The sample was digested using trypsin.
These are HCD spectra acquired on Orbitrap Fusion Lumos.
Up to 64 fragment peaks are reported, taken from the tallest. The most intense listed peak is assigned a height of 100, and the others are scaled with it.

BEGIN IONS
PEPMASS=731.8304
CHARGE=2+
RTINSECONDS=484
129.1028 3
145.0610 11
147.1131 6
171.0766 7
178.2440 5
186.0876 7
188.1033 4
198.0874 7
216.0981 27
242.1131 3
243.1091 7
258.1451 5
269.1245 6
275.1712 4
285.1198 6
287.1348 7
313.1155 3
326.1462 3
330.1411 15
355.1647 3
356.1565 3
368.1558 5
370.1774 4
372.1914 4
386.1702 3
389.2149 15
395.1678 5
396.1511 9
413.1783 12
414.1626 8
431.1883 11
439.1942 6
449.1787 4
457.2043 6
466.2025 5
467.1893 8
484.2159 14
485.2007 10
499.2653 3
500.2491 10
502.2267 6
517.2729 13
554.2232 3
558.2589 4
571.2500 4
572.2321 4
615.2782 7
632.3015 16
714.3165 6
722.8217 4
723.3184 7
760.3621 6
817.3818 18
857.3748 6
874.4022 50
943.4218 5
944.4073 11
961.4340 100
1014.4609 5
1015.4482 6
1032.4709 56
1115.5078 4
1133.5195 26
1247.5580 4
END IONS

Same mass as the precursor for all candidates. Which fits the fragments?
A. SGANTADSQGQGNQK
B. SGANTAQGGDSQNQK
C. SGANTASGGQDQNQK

C
The b and y ions that match come to 12 for A, 13 for B and 17 for C.

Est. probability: 99%
Peaks accounted for:
129.10: y1-H2O+
145.06: b2+
147.11: y1+
186.09: int(AN)
188.10: a3+
198.09: b3-H2O+
216.10: b3+
243.11: int(QN)
258.15: y2-NH3+
269.12: int(ANT-H2O)
275.17: y2+
287.13: int(ANT)
313.12: b4-NH3+
330.14: b4+
372.19: y3-NH3+
389.21: y3+
413.18: b5-H2O+
414.16: b5-NH3+
431.19: b5+
484.22: b6-H2O+
485.20: b6-NH3+
499.27: y4-H2O+
500.25: y4-NH3+
502.23: b6+
517.27: y4+
558.26: y11-H2O++
571.25: b7-H2O+
572.23: b7-NH3+
615.28: y5-NH3+
632.30: y5+
722.82: precursor-H2O++
723.32: precursor-NH3++
760.36: y6+
817.38: y7+
857.37: y8-NH3+
874.40: y8+
943.42: y9-H2O+
944.41: y9-NH3+
961.43: y9+
1014.46: y10-H2O+
1015.45: y10-NH3+
1032.47: y10+
1115.51: y11-H2O+
1133.52: y11+
1247.56: y12+